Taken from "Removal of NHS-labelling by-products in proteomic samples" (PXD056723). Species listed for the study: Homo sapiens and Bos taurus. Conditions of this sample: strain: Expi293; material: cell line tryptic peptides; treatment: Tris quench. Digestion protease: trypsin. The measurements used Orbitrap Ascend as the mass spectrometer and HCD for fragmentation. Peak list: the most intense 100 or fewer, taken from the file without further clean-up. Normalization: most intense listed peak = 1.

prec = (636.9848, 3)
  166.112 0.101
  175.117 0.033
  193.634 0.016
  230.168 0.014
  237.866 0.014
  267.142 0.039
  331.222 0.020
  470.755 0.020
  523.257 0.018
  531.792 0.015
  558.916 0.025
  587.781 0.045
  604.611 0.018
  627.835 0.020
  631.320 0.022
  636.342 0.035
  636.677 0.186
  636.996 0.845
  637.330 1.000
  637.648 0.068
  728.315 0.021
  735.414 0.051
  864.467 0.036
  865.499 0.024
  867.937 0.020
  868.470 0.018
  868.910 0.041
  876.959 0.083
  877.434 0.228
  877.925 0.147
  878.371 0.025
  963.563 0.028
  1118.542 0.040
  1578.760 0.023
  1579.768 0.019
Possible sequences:
#1 [TMTpro]-TLTDEVNSPDSDRR (probable)
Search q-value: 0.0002 | Measured neutral mass: 1907.933 Da
What each peak is: [(175.117, "y1"), (331.222, "y2"), (166.112, "y2^2+"), (267.142, "y4^2+"), (523.257, "y9^2+"), (587.781, "y10^2+"), (735.414, "b4"), (864.467, "b5"), (1578.760, "b12"), (867.937, "b13^2+"), (631.320, "precursor-NH3^3+"), (636.996, "precursor^3+"), (637.330, "precursor^3+ iso1"), (1579.768, "b12 iso1")]